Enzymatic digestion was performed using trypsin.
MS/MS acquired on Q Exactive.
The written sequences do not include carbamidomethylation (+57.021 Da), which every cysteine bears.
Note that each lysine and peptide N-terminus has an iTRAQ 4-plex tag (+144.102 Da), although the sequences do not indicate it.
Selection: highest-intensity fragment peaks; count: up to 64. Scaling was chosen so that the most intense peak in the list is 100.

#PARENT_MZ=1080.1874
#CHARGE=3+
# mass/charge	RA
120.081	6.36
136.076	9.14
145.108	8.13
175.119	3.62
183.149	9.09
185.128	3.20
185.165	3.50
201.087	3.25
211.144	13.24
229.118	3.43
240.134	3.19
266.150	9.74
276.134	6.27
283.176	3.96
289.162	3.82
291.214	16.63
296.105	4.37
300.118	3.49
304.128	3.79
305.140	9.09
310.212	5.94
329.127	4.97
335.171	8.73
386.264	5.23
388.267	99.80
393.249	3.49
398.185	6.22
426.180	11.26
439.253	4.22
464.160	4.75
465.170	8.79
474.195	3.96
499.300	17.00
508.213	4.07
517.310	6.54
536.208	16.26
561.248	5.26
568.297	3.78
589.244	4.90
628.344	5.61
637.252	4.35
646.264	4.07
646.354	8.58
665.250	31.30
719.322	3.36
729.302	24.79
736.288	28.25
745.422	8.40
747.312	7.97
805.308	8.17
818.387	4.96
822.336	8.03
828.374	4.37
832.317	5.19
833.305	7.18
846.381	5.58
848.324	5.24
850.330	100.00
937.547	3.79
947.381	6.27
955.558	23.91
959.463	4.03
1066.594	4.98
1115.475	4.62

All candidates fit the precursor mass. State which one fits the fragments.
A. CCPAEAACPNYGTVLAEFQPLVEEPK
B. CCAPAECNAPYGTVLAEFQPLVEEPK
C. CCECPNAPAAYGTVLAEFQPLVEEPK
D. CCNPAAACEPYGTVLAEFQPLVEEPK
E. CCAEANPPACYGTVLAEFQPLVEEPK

Selected: E, CCAEANPPACYGTVLAEFQPLVEEPK. Number of matched b and y ions: 8 for A, 10 for B, 8 for C, 9 for D and 14 for E.

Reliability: 0.99
What each peak is:
291.214	y1
388.267	y2
517.310	y3
646.354	y4
745.422	y5
955.558	y7
305.140	b1
465.170	b2
536.208	b3
665.250	b4
736.288	b5
850.330	b6
947.381	b7
1115.475	b9
499.300	y3-H2O
628.344	y4-H2O
937.547	y7-H2O
1066.594	y8-NH3
832.317	b6-H2O
833.305	b6-NH3
508.213	a3
637.252	a4
822.336	a6
183.149	internal PL-CO
185.128	internal LA
201.087	internal AE
211.144	internal PL
229.118	internal VE
266.150	internal PPA
276.134	internal FQ
310.212	internal PLV
329.127	internal PAC
426.180	internal PPAC
439.253	internal PLVE
568.297	internal PLVEE
589.244	internal PPACY
646.264	internal PPACYG
120.081	F immonium
136.076	Y immonium
145.108	whole tag